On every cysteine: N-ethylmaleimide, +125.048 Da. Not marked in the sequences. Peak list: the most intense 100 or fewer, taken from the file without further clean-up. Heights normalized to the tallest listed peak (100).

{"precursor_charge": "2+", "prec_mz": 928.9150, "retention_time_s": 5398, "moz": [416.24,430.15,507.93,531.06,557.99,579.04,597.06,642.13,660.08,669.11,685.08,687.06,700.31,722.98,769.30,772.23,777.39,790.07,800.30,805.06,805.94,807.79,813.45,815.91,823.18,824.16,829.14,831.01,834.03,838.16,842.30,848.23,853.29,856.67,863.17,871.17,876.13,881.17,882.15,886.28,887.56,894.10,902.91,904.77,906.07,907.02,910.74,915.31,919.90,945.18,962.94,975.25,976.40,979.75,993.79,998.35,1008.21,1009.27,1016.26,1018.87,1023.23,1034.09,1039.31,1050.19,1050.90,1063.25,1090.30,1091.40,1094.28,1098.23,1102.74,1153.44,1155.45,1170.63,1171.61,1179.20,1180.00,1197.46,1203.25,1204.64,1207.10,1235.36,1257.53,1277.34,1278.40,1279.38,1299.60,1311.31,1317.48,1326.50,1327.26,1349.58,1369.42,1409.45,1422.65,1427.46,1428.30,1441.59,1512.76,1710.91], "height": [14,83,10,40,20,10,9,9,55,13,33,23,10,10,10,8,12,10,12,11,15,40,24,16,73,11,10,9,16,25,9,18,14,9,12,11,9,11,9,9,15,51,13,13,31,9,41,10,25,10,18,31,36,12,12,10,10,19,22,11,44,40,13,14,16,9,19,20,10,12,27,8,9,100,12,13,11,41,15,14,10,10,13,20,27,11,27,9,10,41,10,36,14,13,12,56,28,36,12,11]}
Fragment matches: 430.15 y4+, 531.06 y5+, 557.99 b4+, 642.13 y6-H2O+, 660.08 y6+, 669.11 b5-H2O+, 687.06 b5+, 807.79 y13++, 823.18 y7+, 824.16 y7+ isotope, 834.03 b6+, 894.10 y8+, 919.90 precursor-H2O++, 945.18 b7-H2O+, 1016.26 b8-H2O+, 1023.23 y9+, 1034.09 b8+, 1170.63 y10+, 1171.61 y10+ isotope, 1197.46 b9+, 1326.50 b10+, 1409.45 b11-H2O+, 1427.46 b11+
Proposed peptides:
#1 ELWEEFEAYETPDAK [99%]
Modifications: none
Chemical formula: C85H117N17O30
Calculated monoisotopic mass: 1855.8152 Da
Precursor error: +0.1 ppm
Matched intensity: 42%
Bonds covered: 9 of 14
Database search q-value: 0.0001
Residues the ladder does not order: E1-L2, W3-E4, P12-K15

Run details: The peptides result from digestion with trypsin. Acquisition details: instrument Orbitrap Fusion Lumos, fragmentation CID. Fragments were measured at unit resolution, so match them within 0.5 m/z.